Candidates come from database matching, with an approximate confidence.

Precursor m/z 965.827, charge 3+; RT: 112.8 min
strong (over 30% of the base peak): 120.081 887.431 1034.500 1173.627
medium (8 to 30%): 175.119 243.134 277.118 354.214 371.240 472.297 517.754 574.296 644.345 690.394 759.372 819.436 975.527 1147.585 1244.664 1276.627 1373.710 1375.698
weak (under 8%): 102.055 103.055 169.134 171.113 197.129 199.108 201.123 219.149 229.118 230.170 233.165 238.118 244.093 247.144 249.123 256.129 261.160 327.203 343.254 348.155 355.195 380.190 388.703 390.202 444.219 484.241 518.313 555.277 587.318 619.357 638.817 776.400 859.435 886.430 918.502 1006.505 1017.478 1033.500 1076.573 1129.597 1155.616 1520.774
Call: (tmt)-LEGDDQFLEVFEAPTGVEATFPVR
P(correct): 99%
Calculated monoisotopic mass: 2894.4541 Da
Intensity explained: 89%
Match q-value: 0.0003
Organism: Felis catus
Precursor neutral mass: 2894.459 Da
Identified fragments: imm E at 102.06, imm F at 120.08, internal-PV-CO at 169.13, internal-PT-CO at 171.11, y1 at 175.12, internal-PV at 197.13, internal-PT at 199.11, internal-EV-CO at 201.12, internal-VF-CO at 219.15, internal-EV at 229.12, whole tag at 230.17, internal-FL-CO at 233.17, internal-PTG-H2O at 238.12, internal-LE at 243.13, internal-DQ at 244.09, internal-VF at 247.14, internal-TF at 249.12, internal-PTG at 256.13, internal-FL at 261.16, internal-FE at 277.12, b1 at 343.25, internal-FEA at 348.16, y3-NH3 at 354.21, internal-PTGV at 355.20, y3 at 371.24, internal-FLE at 390.20, b2 at 472.30, internal-PTGVE at 484.24, y4 at 518.31, internal-PTGVEA at 555.28, y11^2 at 587.32, y5 at 619.36, b4 at 644.35, y6 at 690.39, b5 at 759.37, y7 at 819.44, a6 at 859.44, b6 at 887.43, y8 at 918.50, y9 at 975.53, a7 at 1006.51, b7-NH3 at 1017.48, b7 at 1034.50, y10 at 1076.57, b8 at 1147.59, y11-H2O at 1155.62, y11 at 1173.63, y12 at 1244.66, b9 at 1276.63, y13 at 1373.71, b10 at 1375.70, y14 at 1520.77

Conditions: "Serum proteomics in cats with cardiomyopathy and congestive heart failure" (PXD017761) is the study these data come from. The origin of the sample is Felis catus. The study looks for serum protein biomarkers of feline primary cardiomyopathy with congestive heart failure. Serum from cats with cardiomyopathy and congestive heart failure, cats with asymptomatic cardiomyopathy and healthy cats was compared by TMT-based quantitative proteomics. Each run is a TMT sixplex pool of five samples plus a pooled internal standard. Sample conditions: material: serum. Protein digestion was performed with trypsin. Spectra were acquired on Q Exactive.